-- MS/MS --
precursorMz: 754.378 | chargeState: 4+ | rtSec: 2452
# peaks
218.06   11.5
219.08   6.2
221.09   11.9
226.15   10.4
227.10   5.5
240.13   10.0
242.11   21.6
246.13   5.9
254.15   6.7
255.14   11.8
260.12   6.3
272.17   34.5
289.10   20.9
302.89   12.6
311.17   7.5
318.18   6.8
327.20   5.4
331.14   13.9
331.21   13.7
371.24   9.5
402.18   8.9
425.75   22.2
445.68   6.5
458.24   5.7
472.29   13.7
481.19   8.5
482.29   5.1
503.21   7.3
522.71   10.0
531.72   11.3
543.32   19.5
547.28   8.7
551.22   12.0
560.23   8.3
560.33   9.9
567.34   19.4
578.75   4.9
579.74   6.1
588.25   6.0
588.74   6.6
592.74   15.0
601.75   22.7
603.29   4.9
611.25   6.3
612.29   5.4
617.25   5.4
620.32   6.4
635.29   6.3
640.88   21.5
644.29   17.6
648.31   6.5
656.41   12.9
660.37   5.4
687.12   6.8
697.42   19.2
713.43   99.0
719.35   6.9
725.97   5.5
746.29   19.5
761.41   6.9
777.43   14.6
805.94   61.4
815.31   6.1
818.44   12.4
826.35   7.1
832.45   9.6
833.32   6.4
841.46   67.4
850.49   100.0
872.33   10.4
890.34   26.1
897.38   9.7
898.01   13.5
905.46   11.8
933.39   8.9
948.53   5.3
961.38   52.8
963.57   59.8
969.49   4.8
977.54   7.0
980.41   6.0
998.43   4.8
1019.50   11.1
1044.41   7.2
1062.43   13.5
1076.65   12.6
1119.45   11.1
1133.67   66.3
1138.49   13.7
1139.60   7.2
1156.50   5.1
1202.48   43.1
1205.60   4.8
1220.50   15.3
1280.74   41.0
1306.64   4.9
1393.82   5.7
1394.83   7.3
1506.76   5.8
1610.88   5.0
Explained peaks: 218.06 (int. GC(+57.02)) | 219.08 (b2) | 242.11 (int. TGT-H2O) | 255.14 (y2-NH3) | 260.12 (int. TGT) | 272.17 (y2) | 289.10 (int. AGC(+57.02)) | 318.18 (int. LFG) | 331.14 (int. GC(+57.02)L) | 371.24 (y3) | 402.18 (int. IAGC(+57.02)) | 425.75 (y8²⁺) | 445.68 (b9²⁺) | 472.29 (y4) | 481.19 (b10²⁺) | 482.29 (y9²⁺) | 503.21 (b4) | 522.71 (b11-H2O²⁺) | 531.72 (b11²⁺) | 543.32 (y5) | 551.22 (b12-H2O²⁺) | 560.23 (b5) | 567.34 (y11²⁺) | 601.75 (b13-H2O²⁺) | 617.25 (b6) | 640.88 (y12²⁺) | 656.41 (y6) | 697.42 (y13²⁺) | 713.43 (y7) | 746.29 (b7) | 777.43 (y14²⁺) | 805.94 (y15²⁺) | 815.31 (b8-H2O) | 826.35 (b9-CH4SO) | 832.45 (y16-H2O²⁺) | 833.32 (b8) | 841.46 (y16²⁺) | 850.49 (y8) | 872.33 (b9-H2O) | 890.34 (b9) | 897.38 (b10-CH4SO) | 898.01 (y17²⁺) | 933.39 (a10) | 948.53 (y18²⁺) | 961.38 (b10) | 963.57 (y9) | 998.43 (b11-CH4SO) | 1044.41 (b11-H2O) | 1062.43 (b11) | 1076.65 (y10) | 1119.45 (b12) | 1133.67 (y11) | 1156.50 (b13-CH4SO) | 1202.48 (b13-H2O) | 1220.50 (b13) | 1280.74 (y12) | 1393.82 (y13) | 1394.83 (y13+i) | 1610.88 (y15)
Candidate peptides:
1. AM(+15.99)FHGGESGATGTIAGC(+57.02)LFGLLHGLATVPR, 0.99
Mods: oxidation on M2 and carbamidomethylation on C17
Chemical formula: C132H208N38O39S2
Calculated monoisotopic mass: 3013.4902 Da
Cleavages seen: 26 of 29
Precursor neutral mass: 3013.483 Da

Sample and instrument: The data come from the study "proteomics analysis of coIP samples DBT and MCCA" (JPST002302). The sample derives from Mus musculus. Proteolysis was carried out with trypsin. Instrument: Q Exactive (fragmentation by HCD).